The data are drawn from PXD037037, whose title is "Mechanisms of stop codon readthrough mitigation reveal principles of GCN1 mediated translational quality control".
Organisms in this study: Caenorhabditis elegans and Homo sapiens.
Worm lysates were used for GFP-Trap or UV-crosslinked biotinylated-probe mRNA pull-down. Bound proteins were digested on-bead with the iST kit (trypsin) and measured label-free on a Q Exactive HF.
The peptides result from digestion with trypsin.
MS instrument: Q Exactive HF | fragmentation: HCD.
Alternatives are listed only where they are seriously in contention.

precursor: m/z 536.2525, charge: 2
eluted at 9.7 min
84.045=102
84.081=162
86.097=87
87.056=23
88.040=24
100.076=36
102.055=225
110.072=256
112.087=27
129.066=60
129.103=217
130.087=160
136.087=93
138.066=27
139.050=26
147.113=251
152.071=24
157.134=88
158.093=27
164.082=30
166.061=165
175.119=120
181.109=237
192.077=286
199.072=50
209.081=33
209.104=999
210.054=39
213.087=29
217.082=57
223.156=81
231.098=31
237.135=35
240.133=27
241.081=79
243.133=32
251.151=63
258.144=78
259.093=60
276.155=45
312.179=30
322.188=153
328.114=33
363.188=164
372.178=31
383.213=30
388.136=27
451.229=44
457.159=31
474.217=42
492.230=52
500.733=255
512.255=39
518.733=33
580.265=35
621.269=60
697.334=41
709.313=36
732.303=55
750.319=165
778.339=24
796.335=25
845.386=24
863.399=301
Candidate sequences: {"AHIEEESEK": 0.99}
Molecular formula: C44H70N12O19
Precursor error: +2.3 ppm
Explained intensity: 76%
Backbone bonds with an ion: 8 of 8
Protein match: LDL receptor repeat-containing protein egg-2 (egg-2, Q21629)
Residues: 170-178
Measured neutral mass: 1070.490 Da
Residues whose order the peaks leave open: none
Peaks accounted for: imm E-H2O = 84.045, imm K-NH3 = 84.081, imm L/I = 86.097, imm E = 102.055, imm H = 110.072, y1-H2O+ = 129.103, y1-NH3+ = 130.087, y1+ = 147.113, a2+ = 181.109, internal ES-H2O = 199.072, b2+ = 209.104, internal ES = 217.082, internal HI-CO = 223.156, internal EE-CO = 231.098, internal EE-H2O = 241.081, internal IE = 243.133, internal HI = 251.151, y2-H2O+ = 258.144, internal EE = 259.093, y2+ = 276.155, b3+ = 322.188, y3+ = 363.188, internal IEE = 372.178, internal EEE = 388.136, b4+ = 451.229, y4-H2O+ = 474.217, y4+ = 492.230, y8++ = 500.733, y5+ = 621.269, b6+ = 709.313, y6-H2O+ = 732.303, y6+ = 750.319, b7-H2O+ = 778.339, y7-H2O+ = 845.386, y7+ = 863.399